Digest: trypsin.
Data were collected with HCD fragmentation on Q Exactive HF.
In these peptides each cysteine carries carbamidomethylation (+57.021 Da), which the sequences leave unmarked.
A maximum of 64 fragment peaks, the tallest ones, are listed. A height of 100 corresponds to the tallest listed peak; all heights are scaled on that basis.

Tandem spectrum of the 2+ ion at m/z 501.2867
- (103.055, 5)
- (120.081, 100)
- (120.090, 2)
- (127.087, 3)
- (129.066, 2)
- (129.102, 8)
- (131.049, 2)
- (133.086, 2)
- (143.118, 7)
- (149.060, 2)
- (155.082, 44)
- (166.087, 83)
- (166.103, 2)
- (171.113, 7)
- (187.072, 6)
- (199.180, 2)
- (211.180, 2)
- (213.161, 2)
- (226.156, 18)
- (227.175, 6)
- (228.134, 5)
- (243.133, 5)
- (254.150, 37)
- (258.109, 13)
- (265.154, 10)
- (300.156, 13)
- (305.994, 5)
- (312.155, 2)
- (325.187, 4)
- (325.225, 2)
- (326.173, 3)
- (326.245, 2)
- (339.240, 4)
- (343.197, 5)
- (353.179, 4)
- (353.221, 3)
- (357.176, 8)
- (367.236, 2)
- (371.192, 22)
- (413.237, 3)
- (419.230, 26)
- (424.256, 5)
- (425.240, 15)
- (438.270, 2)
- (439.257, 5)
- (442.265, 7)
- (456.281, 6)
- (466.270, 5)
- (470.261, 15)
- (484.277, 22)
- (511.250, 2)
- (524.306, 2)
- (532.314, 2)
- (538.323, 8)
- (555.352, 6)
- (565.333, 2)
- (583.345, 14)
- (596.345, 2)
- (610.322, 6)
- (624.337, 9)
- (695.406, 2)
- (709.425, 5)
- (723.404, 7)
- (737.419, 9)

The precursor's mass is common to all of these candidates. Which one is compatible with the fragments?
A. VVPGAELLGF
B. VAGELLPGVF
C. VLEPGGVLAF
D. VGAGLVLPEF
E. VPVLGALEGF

VAGELLPGVF, listed as B. Matched b and y ions stand at 3 for A, 10 for B, 3 for C, 2 for D and 1 for E.

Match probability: 0.99
Identified fragments: 120.08 F immonium, 127.09 internal PG-CO, 129.07 internal AG, 143.12 a2, 155.08 internal PG, 166.09 y1, 171.11 b2, 187.07 internal GE, 199.18 internal LL-CO, 227.18 internal LL, 228.13 b3, 243.13 internal EL, 254.15 internal PGV, 258.11 internal AGE, 265.15 y2, 300.16 internal GEL, 357.18 b4, 367.24 internal LPGV, 371.19 internal AGEL, 413.24 internal GELL, 419.23 y4, 442.27 a5, 470.26 b5, 532.31 y5, 555.35 a6, 565.33 b6-H2O, 583.35 b6, 709.43 a8, 737.42 b8